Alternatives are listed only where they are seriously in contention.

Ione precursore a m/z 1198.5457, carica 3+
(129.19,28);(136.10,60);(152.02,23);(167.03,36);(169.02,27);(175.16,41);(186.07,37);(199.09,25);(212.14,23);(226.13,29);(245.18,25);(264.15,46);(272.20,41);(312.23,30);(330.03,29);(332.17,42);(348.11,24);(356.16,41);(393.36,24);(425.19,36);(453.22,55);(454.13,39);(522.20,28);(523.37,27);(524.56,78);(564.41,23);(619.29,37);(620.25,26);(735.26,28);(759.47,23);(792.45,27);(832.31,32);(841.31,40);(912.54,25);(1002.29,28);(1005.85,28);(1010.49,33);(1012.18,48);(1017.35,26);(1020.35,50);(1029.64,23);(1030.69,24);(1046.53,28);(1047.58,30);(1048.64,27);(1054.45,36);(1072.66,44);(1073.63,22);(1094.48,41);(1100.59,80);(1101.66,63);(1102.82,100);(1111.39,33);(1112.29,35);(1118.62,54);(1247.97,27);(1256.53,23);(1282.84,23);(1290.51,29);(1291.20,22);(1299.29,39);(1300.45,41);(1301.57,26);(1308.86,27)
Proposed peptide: unknown
Observed mass: 3592.615 Da

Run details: The sample is from Mus musculus. Measured on Orbitrap Fusion Lumos. MS2 resolution: low (0.5 m/z tolerance).